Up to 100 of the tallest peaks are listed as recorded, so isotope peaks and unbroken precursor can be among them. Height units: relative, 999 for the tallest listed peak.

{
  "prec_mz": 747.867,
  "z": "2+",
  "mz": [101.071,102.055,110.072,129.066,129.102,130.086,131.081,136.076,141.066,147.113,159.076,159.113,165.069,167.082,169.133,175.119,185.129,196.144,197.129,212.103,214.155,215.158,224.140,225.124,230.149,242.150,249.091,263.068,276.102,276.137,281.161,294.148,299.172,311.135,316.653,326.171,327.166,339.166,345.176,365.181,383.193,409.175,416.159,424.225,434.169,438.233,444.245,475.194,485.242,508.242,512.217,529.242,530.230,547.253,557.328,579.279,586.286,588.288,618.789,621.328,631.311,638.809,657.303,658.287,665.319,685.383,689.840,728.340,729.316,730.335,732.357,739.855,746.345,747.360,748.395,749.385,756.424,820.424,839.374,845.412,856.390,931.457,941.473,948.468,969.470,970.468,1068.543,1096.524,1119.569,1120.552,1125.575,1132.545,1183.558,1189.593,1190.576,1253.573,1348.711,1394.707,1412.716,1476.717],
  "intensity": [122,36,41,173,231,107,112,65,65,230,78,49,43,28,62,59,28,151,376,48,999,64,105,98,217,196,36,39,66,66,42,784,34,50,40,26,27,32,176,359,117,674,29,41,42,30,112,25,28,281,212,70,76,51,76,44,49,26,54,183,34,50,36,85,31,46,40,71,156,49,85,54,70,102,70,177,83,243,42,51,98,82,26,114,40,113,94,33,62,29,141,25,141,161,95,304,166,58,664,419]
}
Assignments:
mz,ion
214.16,a_2
294.15,y_2
409.18,y_3
1253.57,y_11
508.24,y_4
820.42,y_7
129.10,y_1-H2O
147.11,y_1
230.15,y_2-CH4SO
242.15,b_2
621.33,y_5
345.18,y_3-CH4SO
1189.59,y_11-CH4SO
729.32,b_7-NH3
101.07,a_1
383.19,b_4-NH3
970.47,b_9-NH3
444.25,y_4-CH4SO
131.08,int. GT-CO
130.09,y_1-NH3
224.14,b_2-H2O
225.12,b_2-NH3
856.39,b_8-H2O
1068.54,b_10-H2O
658.29,b_6-NH3
732.36,y_6-NH3
756.42,y_7-CH4SO
931.46,y_8-NH3
159.08,int. GT
557.33,y_5-CH4SO
530.23,b_5-NH3
728.34,b_7-H2O
529.24,b_5-H2O
276.14,y_2-H2O
276.10,int. M(ox)Q
141.07,int. GT-H2O
215.16,a_2 isotope
618.79,y_11-NH3²⁺
547.25,b_5
685.38,y_6-CH4SO
281.16,b_3-H2O
434.17,int. GTM(ox)Q
969.47,b_9-H2O
263.07,int. DM(ox)
657.30,b_6-H2O
249.09,int. TM(ox)
299.17,b_3
475.19,int. M(ox)QAQ
Putative peptide: QIGTM(ox)QAQLVDM(ox)K (high, 99%)
Elemental formula: C61H107N17O22S2; Calculated monoisotopic mass: 1493.7218 Da; Share of listed intensity explained: 60%; Bond coverage: 9 of 12; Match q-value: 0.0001; Source protein: Myosin-9 isoform X1 (myh9b, A0AC58J082); Observed mass: 1493.719 Da; Order not shown by the fragments: Q1-I2, T4-M5, A7-Q8

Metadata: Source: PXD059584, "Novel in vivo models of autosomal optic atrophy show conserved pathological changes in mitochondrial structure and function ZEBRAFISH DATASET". This sample is of Danio rerio origin. Sample details: material: larval heads. Proteins were cut into peptides with trypsin. Instrument used: Q Exactive. Charge deconvolution was applied to those fragments whose charge was readable.